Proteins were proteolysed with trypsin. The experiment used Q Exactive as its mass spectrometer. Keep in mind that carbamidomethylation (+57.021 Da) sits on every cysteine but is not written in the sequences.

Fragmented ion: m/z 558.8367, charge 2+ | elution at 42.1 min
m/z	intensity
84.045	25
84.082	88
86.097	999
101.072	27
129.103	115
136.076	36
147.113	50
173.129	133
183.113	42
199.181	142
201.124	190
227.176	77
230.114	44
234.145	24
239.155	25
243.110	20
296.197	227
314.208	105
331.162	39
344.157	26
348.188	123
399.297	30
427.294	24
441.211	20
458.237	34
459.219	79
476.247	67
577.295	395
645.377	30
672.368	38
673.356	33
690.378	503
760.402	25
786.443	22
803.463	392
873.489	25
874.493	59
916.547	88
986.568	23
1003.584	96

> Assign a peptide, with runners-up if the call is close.
ISIIITQNSK
P(correct): 0.99

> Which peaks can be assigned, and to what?
y1 147.11, y2 234.15, y3 348.19, y4 476.25, y5 577.30, y6 690.38, y7 803.46, y8 916.55, y9 1003.58, b2 201.12, b3 314.21, b4 427.29, y1-H2O 129.10, y3-NH3 331.16, y4-H2O 458.24, y4-NH3 459.22, y6-H2O 672.37, y6-NH3 673.36, y7-NH3 786.44, b2-H2O 183.11, b3-H2O 296.20, a2 173.13, a4 399.30, int(II-CO) 199.18, int(II) 227.18, int(TQ) 230.11, int(QN) 243.11, int(TQN) 344.16, imm Q-NH3 84.05, imm K-NH3 84.08, imm L/I 86.10, imm Q 101.07